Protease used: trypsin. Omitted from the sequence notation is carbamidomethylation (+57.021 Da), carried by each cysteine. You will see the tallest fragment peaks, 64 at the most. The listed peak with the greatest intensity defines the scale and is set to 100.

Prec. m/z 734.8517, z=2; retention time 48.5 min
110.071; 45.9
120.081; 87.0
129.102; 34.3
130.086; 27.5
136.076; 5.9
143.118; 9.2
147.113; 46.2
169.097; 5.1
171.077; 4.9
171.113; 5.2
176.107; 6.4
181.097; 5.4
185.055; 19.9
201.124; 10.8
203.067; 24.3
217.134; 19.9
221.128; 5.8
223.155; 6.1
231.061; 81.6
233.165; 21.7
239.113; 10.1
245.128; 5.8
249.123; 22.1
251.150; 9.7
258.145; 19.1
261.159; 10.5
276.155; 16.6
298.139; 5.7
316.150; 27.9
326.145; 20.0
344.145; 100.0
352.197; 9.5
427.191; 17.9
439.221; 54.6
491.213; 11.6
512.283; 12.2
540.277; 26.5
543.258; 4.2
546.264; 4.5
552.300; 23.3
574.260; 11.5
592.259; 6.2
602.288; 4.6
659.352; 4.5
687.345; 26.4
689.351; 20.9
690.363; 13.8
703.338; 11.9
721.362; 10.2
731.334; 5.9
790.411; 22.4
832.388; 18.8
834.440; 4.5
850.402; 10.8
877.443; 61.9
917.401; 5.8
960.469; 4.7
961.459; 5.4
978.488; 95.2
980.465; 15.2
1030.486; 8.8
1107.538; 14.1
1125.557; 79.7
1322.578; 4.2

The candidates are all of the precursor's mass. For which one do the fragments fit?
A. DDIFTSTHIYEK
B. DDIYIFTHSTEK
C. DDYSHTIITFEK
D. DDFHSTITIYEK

Answer A: DDIFTSTHIYEK.

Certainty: confident
Assignments:
110.071  imm H
120.081  imm F
129.102  y(1)-H2O
130.086  y(1)-NH3
136.076  imm Y
147.113  y(1)
203.067  a(2)
221.128  int FT-CO
223.155  int HI-CO
231.061  b(2)
233.165  int IF-CO
239.113  int TH
249.123  int FT
251.150  int HI
258.145  y(2)-H2O
261.159  int IF
276.155  y(2)
316.150  a(3)
326.145  int STH
344.145  b(3)
352.197  int THI
427.191  int TSTH
439.221  y(3)
491.213  b(4)
543.258  int HIYE
552.300  y(4)
592.259  b(5)
790.411  y(6)
877.443  y(7)
917.401  b(8)
960.469  y(8)-H2O
961.459  y(8)-NH3
978.488  y(8)
1030.486  b(9)
1107.538  y(9)-H2O
1125.557  y(9)
1322.578  b(11)